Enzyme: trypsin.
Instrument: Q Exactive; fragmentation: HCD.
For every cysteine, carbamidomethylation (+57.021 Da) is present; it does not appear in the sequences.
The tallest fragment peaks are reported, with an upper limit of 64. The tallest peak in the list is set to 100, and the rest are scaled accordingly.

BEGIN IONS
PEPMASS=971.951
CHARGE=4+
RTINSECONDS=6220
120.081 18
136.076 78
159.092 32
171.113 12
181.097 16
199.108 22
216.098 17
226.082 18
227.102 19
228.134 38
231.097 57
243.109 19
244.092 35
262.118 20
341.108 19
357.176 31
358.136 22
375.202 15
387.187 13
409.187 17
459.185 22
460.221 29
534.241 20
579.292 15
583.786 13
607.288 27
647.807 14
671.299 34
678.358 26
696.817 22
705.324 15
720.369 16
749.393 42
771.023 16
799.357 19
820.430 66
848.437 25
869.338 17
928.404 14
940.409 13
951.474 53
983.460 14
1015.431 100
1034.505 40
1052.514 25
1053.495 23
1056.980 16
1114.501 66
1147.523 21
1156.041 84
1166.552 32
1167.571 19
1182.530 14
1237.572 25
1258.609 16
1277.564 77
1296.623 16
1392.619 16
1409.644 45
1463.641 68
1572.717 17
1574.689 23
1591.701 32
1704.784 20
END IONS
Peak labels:
534.241: y4
1015.431: y8
1114.501: y9
1277.564: y10
1463.641: y11
1591.701: y12
1704.784: y13
983.460: y15++
1056.980: y16++
1156.041: y18++
771.023: y18+++
1237.572: y19++
228.134: b2
357.176: b3
678.358: b6
749.393: b7
375.202: b7++
820.430: b8
951.474: b9
1052.514: b10
1166.552: b11
583.786: b11++
647.807: b12++
1409.644: b13
705.324: b13++
1572.717: b14
387.187: y3-H2O
1574.689: y12-NH3
1147.523: y18-NH3++
1034.505: b10-H2O
1392.619: b13-NH3
696.817: b13-NH3++
171.113: int(VA)
181.097: int(PT-H2O)
199.108: int(PT)
216.098: int(TN)
226.082: int(NE-H2O)
243.109: int(NQ)
244.092: int(NE)
262.118: int(FN)
358.136: int(NQD)
409.187: int(FNF)
459.185: int(TNQD)
460.221: int(PTFN)
607.288: int(PTFNF)
720.369: int(PTFNFL)
120.081: immonium F
136.076: immonium Y
159.092: immonium W
Best hit: INELAHAAMTNQDYPTFNFLQWYVAEQH[+15.9949]EEEK via the M+2 peak
Assignment confidence: 85%
Other contenders: INELAHAAMTNQDYPTFNFLQW[+15.9949]YVAEQHEEEK via the M+2 peak (confidence 10%)
The site of the modification is ambiguous.
Modifications: oxidation on H28
Backbone bonds with an ion: 20 of 31